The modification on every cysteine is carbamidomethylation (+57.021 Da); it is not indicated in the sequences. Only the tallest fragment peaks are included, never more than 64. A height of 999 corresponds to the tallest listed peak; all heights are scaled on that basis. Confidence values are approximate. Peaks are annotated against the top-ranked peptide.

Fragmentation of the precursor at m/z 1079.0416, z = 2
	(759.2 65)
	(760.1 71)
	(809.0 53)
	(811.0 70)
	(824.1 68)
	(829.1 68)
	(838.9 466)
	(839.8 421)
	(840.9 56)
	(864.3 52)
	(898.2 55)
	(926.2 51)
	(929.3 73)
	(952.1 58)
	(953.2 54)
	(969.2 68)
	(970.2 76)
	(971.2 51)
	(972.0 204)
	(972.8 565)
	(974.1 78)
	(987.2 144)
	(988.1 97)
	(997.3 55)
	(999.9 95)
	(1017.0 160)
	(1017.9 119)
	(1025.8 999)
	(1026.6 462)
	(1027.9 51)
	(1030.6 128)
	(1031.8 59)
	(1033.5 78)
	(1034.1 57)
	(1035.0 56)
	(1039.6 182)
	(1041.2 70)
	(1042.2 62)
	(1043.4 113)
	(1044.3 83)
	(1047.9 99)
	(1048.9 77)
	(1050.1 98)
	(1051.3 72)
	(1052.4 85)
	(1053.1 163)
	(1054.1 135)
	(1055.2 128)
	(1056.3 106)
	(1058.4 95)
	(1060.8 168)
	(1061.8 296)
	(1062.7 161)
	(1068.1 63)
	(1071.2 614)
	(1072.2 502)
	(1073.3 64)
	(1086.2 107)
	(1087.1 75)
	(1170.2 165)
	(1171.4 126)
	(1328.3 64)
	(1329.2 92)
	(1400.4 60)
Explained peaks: y7 (759.2), y10 +PSQ (1071.2), y11 +V (1170.2), y21^2 (1043.4), b9 (829.1), b11 +SA (987.2), b12 +V (1086.2), b9-18 (811.0), b10-18 (898.2), b11-18 (969.2), b11-17 (970.2), b12-18 (1068.1), b11-17 iso1 (971.2), b11 iso1 (988.1), y10 iso1 (1072.2), b12 iso1 (1087.1), y11 iso1 (1171.4)
Proposed peptides:
1. AVEAGDQSASAVPSQGQSINIK: 90%
PTMs: none; Formula: C89H149N27O35; Theoretical neutral mass: 2156.0709 Da; Matched intensity: 26%; Backbone bonds with an ion: 5 of 21; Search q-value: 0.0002; Measured neutral mass: 2156.069 Da

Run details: The peptides come from proteins digested with trypsin. Tandem mass spectra were obtained by CID. Fragment tolerance: 0.5 m/z.